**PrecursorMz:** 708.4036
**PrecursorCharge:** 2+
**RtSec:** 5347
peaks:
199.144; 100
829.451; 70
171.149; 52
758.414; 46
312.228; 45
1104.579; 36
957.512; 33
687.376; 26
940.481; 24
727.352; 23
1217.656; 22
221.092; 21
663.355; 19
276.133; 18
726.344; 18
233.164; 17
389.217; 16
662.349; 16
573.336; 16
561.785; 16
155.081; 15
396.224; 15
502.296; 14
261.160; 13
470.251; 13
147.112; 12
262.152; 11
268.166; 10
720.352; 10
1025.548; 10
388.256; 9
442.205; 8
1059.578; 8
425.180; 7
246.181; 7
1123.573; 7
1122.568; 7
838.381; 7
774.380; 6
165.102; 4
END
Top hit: VVLFQAANANAAVK, 0.99
Intensity explained: 70%
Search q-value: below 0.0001
Protein: DUF4288 domain-containing protein (B9G79_11965, A0A1Z3N9Y0)
Precursor neutral mass: 1414.793 Da
Order not fixed by the main ion series: none
Fragment ions:
147.112 → y1
246.181 → y2
388.256 → y4
502.296 → y5
573.336 → y6
687.376 → y7
758.414 → y8
829.451 → y9
957.512 → y10
1104.579 → y11
1217.656 → y12
199.144 → b2
312.228 → b3
940.481 → y10-NH3
171.149 → a2
233.164 → internal LF-CO
261.160 → internal LF
276.133 → internal FQ
389.217 → internal LFQ

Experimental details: The sample: organism: Bdellovibrio bacteriovorus; material: cells; extract: whole cell extract; method: Q Exactive, HCD, 120 min gradient. Enzyme used for proteolysis: trypsin. The method of fragmentation was HCD.